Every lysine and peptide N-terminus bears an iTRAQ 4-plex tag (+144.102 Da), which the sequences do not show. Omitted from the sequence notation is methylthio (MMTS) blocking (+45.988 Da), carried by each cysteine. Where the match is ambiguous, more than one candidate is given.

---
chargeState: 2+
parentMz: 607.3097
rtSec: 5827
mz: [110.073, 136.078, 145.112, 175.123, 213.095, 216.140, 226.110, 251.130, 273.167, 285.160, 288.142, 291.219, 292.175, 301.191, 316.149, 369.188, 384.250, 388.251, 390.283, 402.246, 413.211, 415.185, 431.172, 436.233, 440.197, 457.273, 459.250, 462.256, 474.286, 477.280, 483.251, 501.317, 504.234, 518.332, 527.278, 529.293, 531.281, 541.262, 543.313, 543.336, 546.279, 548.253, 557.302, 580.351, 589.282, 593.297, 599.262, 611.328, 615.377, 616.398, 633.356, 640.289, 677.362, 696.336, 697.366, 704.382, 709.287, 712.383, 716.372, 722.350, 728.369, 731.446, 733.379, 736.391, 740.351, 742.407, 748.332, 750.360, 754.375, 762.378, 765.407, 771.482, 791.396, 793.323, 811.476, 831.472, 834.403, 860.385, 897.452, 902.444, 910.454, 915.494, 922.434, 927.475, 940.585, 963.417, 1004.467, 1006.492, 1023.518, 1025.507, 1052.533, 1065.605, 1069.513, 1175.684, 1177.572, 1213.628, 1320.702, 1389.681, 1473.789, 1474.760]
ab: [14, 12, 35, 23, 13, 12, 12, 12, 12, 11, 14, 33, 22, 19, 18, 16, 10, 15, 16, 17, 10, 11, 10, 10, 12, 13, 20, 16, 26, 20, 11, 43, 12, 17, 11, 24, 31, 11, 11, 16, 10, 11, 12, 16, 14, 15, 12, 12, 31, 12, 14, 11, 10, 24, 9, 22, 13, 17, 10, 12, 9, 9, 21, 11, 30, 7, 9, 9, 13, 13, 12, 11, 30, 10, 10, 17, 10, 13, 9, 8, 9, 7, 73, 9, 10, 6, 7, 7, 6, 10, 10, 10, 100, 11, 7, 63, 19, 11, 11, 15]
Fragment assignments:
474.286 → y3
704.382 → y5
791.396 → y6
922.434 → y7
292.175 → b1
740.351 → b5
593.297 → b4-H2O
What it could be:
* FMSTEWIR - 90%
Modifications: only the fixed ones
Molecular formula: C53[13C]3H84N13[15N]O14S
Calculated monoisotopic mass: 1212.6083 Da
Intensity explained: 14%
Precursor neutral mass: 1212.605 Da
Order taken from the database: T4-E5, W6-R8

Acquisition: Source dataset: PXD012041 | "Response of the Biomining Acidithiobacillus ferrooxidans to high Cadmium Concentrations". The sample material stems from Acidithiobacillus ferrooxidans ATCC 53993. The sample: strain: ATCC 53993; material: cells; itraq mix: control (114), adapted to 100 mM CdSO4 (115), 60 min shock in 75 mM CdSO4 (116). Protein digestion was performed with trypsin. Note that the instrument was TripleTOF 5600.